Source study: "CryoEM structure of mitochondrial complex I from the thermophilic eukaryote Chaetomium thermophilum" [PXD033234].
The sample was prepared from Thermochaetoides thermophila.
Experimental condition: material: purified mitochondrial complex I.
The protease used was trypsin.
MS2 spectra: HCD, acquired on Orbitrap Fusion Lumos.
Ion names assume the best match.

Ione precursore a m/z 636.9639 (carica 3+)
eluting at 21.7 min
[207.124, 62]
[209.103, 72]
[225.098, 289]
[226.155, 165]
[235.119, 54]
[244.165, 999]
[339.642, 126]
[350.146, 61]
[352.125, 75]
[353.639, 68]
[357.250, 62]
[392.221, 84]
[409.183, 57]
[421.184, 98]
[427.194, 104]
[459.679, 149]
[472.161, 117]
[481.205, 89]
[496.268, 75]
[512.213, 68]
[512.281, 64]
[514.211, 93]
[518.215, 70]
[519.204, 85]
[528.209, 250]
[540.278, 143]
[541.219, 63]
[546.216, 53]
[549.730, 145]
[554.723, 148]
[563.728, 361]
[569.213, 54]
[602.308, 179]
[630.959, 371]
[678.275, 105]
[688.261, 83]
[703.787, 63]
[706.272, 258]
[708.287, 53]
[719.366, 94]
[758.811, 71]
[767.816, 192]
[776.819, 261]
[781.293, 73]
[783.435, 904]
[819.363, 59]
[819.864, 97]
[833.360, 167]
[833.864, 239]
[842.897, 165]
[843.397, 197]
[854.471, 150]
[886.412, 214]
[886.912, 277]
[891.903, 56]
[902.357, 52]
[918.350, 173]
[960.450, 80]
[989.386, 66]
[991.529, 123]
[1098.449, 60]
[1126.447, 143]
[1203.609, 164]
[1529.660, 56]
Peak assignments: 244.17: y2; 783.44: y8; 630.96: precursor-H2O+++; 563.73: b10++; 225.10: b2; 886.91: y17++ M+1; 776.82: b15++; 706.27: b6; 528.21: b9++; 833.86: b16++ M+1; 886.41: y17++; 843.40: y16++ M+1; 767.82: b15-H2O++; 602.31: y12++; 918.35: b8; 833.36: b16++; 842.90: y16++; 226.16: y2-H2O; 1203.61: y12; 854.47: y9; 459.68: b8++; 554.72: b10-H2O++; 540.28: int PGGSQL; 1126.45: b10; 991.53: y10; 472.16: b4; 678.28: a6; 427.19: int PGGSQ; 421.18: int PDHA; 719.37: y14++; 519.20: b9-H2O++; 392.22: y8++; 688.26: b6-H2O; 496.27: y10++; 209.10: int HA; 353.64: b6++; 541.22: a5; 703.79: b14-H2O++; 207.12: int PH-CO; 357.25: y3; 350.15: int HPD; 1098.45: a10; 569.21: b5; 235.12: int PH
Likeliest peptide: HSSC(+57.02)PHPDHAPGGSQLPK, probability 0.99
Calculated monoisotopic mass: 1907.8697 Da | Precursor mass error: +0.1 ppm | Explained intensity: 84% | Bonds covered: 10 of 17 | Protein match: Uncharacterized protein (CTHT_0024080, G0S549) | Location: 135-152